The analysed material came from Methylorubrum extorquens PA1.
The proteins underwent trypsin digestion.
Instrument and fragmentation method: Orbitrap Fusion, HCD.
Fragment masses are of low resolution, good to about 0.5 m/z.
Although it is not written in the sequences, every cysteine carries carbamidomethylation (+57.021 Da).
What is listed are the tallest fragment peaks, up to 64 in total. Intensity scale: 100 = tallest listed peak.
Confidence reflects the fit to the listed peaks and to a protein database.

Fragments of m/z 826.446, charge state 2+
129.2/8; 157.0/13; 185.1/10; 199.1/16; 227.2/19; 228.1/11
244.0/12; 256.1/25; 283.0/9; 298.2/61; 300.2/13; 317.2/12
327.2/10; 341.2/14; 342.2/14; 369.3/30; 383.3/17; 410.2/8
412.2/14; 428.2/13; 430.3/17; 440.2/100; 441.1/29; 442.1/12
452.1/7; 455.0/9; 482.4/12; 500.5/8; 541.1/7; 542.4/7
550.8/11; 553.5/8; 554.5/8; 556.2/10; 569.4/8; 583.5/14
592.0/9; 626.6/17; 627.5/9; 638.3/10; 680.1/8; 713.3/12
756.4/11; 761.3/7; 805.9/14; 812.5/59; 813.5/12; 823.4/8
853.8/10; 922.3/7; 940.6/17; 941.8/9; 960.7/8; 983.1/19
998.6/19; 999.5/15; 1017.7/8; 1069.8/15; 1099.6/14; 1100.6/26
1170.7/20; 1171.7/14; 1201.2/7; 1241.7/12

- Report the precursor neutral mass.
  With 1.00728 as the proton mass, (m/z − 1.00728) × 2 = 1650.877 Da.

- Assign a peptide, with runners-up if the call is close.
  LIAIAATWGEGEPPAR
Chance of being right: 99%

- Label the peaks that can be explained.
  - b2, 227.2
- b3, 298.2
- a4, 383.3
- y4, 440.2
- y4+i, 441.1
- b5, 482.4
- b6, 553.5
- y5, 569.4
- a7 or y6, 626.6
- y8, 812.5
- y8+i, 813.5
- y9, 998.6
- y9+i, 999.5
- y10, 1099.6
- y11, 1170.7
- y11+i, 1171.7
- y12, 1241.7

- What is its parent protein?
  Sulfite reductase [NADPH] flavoprotein alpha-component (cysJ, A0A2N9ASB8), residues 119 to 134 (other genes whose proteins hold it: 1).

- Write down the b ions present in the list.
  b2, b3, b5 and b6.

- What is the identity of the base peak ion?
  The peak at m/z 440.2 comes from y4, that is, the last 4 residues (PPAR), charge 1+.

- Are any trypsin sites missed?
  No missed cleavages.